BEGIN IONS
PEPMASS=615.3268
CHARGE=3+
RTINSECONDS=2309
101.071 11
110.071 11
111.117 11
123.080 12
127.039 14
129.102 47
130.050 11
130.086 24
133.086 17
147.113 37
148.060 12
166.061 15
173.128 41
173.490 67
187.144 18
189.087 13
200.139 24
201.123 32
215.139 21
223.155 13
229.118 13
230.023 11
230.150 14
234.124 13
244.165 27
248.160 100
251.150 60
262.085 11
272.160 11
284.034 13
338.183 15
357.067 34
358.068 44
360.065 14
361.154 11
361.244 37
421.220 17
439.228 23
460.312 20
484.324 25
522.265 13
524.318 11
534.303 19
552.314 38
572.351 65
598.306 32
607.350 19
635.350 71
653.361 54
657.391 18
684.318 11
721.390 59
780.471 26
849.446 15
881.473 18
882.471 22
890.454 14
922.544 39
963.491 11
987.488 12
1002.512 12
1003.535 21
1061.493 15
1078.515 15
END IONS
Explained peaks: y1+ 147.113 | y2+ 248.160 | y3+ 361.244 | y4+ 460.312 | y5+ 607.350 | y6+ 721.390 | y7+ 849.446 | y8+ 963.491 | y9+ 1078.515 | b2+ 251.150 | b3+ 338.183 | b4+ 439.228 | b5+ 552.314 | b6+ 653.361 | b8+ 881.473 | y1-H2O+ 129.102 | y1-NH3+ 130.086 | y2-H2O+ 230.150 | y6-CH4SO+ 657.391 | y9-NH3+ 1061.493 | b4-H2O+ 421.220 | b5-H2O+ 534.303 | b6-H2O+ 635.350 | b12-NH3++ 684.318 | a2+ 223.155 | a5+ 524.318 | internal TL-CO 187.144 | internal ST 189.087 | internal LD-CO 201.123 | internal TL 215.139 | internal LD 229.118 | internal NM[Oxidation] 262.085 | internal NM[Oxidation]V 361.154 | Imm-Q 101.071 | Imm-H 110.071
Leading candidate: IHSTLTLDNQNM[Oxidation]VITK - 99%
Molecular formula: C78H134N22O27S; Monoisotopic mass: 1842.9509 Da; Precursor error: +4.1 ppm; Backbone bonds with an ion: 14 of 15; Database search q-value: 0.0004

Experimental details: Digestion enzyme: trypsin. Acquired on Orbitrap Fusion with HCD.